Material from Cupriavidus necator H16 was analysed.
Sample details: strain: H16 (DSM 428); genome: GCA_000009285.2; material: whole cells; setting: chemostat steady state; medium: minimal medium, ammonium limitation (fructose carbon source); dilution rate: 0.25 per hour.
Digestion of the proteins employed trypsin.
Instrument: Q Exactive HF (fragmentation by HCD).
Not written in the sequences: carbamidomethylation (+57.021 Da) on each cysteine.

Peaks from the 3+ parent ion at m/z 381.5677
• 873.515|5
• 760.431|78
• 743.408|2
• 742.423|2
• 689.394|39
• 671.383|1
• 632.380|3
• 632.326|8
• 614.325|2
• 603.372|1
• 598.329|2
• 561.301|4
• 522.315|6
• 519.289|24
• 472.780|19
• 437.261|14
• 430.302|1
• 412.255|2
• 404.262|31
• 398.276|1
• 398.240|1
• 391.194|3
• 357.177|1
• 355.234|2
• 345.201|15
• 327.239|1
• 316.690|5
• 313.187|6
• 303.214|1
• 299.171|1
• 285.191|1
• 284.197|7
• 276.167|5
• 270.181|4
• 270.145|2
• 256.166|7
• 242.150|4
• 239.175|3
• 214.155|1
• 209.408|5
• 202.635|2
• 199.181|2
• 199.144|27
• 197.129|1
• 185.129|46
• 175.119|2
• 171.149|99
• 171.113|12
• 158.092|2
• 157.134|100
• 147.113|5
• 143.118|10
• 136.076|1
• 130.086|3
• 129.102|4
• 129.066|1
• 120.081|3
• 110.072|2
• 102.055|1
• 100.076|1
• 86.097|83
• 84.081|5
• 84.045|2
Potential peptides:
  VVAIAGIDTRK (near certain, 99%)
Elemental formula: C50H91N15O15
Calculated mass: 1141.6819 Da
Intensity explained: 91%
Observed mass: 1141.681 Da
Order taken from the database: none
Fragment annotation:
- 147.113: y1
- 303.214: y2
- 404.262: y3
- 202.635: y3^2
- 519.289: y4
- 316.690: y5^2
- 689.394: y6
- 345.201: y6^2
- 760.431: y7
- 873.515: y8
- 437.261: y8^2
- 472.780: y9^2
- 522.315: y10^2
- 199.144: b2
- 270.181: b3
- 129.102: y1-H2O
- 130.086: y1-NH3
- 671.383: y6-H2O
- 742.423: y7-H2O
- 743.408: y7-NH3
- 171.149: a2
- 129.066: int(AG)
- 143.118: int(VA-CO)
- 157.134: int(AI-CO)
- 171.113: int(VA)
- 185.129: int(AI)
- 242.150: int(IAG)
- 256.166: int(AIA)
- 284.197: int(VAI)
- 313.187: int(AIAG)
- 355.234: int(VAIA)
- 357.177: int(AGID)
- 84.081: immonium K-NH3
- 86.097: immonium L/I